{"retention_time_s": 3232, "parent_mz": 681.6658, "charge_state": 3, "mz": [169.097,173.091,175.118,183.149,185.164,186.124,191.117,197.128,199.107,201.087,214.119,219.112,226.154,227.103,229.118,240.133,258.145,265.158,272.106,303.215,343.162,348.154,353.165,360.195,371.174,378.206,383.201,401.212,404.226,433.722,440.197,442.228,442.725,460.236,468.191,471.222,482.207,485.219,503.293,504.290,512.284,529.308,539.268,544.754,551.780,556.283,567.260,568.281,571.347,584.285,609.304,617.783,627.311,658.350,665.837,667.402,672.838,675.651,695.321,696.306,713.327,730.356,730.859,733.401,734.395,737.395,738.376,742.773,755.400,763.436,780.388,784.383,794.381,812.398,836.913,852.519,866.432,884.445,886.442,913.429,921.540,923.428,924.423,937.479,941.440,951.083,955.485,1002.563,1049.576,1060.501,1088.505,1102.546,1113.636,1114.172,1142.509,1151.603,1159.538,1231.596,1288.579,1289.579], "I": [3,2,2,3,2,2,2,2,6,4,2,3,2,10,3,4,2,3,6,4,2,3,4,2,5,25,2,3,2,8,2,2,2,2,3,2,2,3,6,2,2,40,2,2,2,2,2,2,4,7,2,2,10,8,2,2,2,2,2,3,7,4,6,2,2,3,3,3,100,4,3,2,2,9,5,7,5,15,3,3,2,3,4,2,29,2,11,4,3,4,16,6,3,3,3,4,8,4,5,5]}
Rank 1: C(pyrocam)KVNVEVEFAEPEPERK [leaning, 75%]
Measured neutral mass: 2041.976 Da
Fragment ions: 755.400 -> y6 | 529.308 -> y4 | 941.440 -> b8 | 378.206 -> y6²⁺ | 1088.505 -> b9 | 884.445 -> y7 | 955.485 -> y8 | 227.103 -> int(EP) | 812.398 -> b7 | 1159.538 -> b10 | 433.722 -> y7-H2O²⁺ | 658.350 -> y5 | 584.285 -> b5 | 713.327 -> b6 | 1102.546 -> y9 | 272.106 -> b2 | 199.107 -> int(EP-CO) | 730.859 -> y12²⁺ iso1 | 836.913 -> y14²⁺ | 371.174 -> b3 | 1289.579 -> b11 iso1 | 1288.579 -> b11 | 866.432 -> y7-H2O | 730.356 -> y12²⁺ | 201.087 -> int(AE) | 1231.596 -> y10 | 303.215 -> y2 | 353.165 -> b3-H2O | 924.423 -> b8-NH3 | 886.442 -> y15²⁺ | 923.428 -> b8-H2O | 485.219 -> b4 | 348.154 -> int(EFA) | 265.158 -> y4²⁺ | 468.191 -> b4-NH3 | 229.118 -> int(VE) | 737.395 -> y6-H2O | 1142.509 -> b10-NH3 | 696.306 -> b6-NH3 | 219.112 -> int(FA) | 738.376 -> y6-NH3 | 567.260 -> b5-NH3 | 794.381 -> b7-H2O | 695.321 -> b6-H2O | 937.479 -> y8-H2O | 665.837 -> y11²⁺ | 442.725 -> y7²⁺ | 173.091 -> int(AE-CO) | 471.222 -> b8²⁺ | 442.228 -> int(VNVE) | 675.651 -> p-H2O³⁺ | 214.119 -> int(VN) | 186.124 -> int(VN-CO) | 383.201 -> int(PER) | 544.754 -> b9²⁺ | 343.162 -> int(NVE) | 512.284 -> y4-NH3 | 551.780 -> y9²⁺ | 191.117 -> int(FA-CO)

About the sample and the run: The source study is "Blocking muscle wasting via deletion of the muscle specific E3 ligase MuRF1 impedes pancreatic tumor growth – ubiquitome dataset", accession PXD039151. The sample comes from Mus musculus. Sample details: material: tibialis anterior muscle (pooled); extract: diGly (K-ε-GG) ubiquitin remnant peptide enrichment. The proteins had been digested by trypsin. Instrument and fragmentation method: Orbitrap Fusion Lumos, HCD.